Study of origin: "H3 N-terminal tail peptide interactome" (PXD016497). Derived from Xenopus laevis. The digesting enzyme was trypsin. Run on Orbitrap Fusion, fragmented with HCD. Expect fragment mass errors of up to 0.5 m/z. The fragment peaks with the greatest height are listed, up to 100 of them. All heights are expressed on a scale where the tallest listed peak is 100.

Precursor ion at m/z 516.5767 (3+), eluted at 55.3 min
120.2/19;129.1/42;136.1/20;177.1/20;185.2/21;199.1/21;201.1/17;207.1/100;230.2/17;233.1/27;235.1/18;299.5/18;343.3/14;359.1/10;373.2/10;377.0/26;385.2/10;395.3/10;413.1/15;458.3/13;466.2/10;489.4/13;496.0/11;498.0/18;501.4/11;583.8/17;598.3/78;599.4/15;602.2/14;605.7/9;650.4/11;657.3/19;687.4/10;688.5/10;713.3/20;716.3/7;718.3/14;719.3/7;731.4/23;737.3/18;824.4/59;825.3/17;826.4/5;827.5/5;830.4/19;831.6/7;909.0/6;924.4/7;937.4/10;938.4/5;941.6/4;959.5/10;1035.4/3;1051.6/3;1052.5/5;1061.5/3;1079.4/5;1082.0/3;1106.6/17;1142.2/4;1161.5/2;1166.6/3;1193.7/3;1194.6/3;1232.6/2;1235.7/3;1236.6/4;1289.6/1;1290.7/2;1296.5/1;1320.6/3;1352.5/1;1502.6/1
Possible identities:
* SFFDNISSEMKSR | 99%
Mods: none
Elemental formula: C66H102N18O23S
Mass error: -0.2 ppm
Explained intensity: 33%
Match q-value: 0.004
Neutral mass: 1546.708 Da
Matched peaks:
120.2 → Imm-F
207.1 → a2
235.1 → b2
373.2 → y3-NH3
413.1 → y7 2+
583.8 → y10 2+
650.4 → y5
657.3 → y11 2+
687.4 → b12 2+
737.3 → y6
824.4 → y7
825.3 → y7 13C
937.4 → y8
938.4 → y8 13C
1051.6 → y9
1166.6 → y10